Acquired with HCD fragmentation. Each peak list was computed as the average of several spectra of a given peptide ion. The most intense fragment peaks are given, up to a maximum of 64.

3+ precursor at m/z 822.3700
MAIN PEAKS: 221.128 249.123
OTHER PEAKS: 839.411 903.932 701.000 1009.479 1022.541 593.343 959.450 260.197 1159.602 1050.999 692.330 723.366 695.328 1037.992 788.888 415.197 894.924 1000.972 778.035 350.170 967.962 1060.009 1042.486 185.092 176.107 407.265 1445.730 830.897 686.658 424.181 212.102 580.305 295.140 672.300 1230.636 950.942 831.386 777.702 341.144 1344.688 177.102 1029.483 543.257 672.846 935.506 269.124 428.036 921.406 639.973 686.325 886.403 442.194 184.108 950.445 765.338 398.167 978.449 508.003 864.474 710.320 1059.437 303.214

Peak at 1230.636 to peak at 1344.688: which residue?
The gap comes to 114.052. The residue that fits is asparagine (N), residue mass 114.043.

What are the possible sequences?
* TFTT(+79.97)QETMTNAHSARDWFLK, 98%

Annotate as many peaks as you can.
260.197	y2
407.265	y3
593.343	y4
864.474	y6
935.506	y7
1022.541	y8
1159.602	y9
580.305	y9 2+
1230.636	y10
1344.688	y11
672.846	y11 2+
1445.730	y12
723.366	y12 2+
788.888	y13 2+
839.411	y14 2+
903.932	y15 2+
967.962	y16 2+
249.123	b2
350.170	b3
830.897	y14-NH3 2+
894.924	y15-H2O 2+
959.450	y16-NH3 2+
1009.479	y17-H3PO4 2+
1060.009	y18-H3PO4 2+
221.128	a2
831.386	y14-NH3 2+ isotope

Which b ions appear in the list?
b2 and b3.

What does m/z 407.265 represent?
For m/z 407.265, the assignment is y3: the last 3 residues (FLK), charge 1+.

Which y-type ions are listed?
y2, y3, y4, y6, y7, y8, y9, y10, y11, y12, y13, y14, y15 and y16.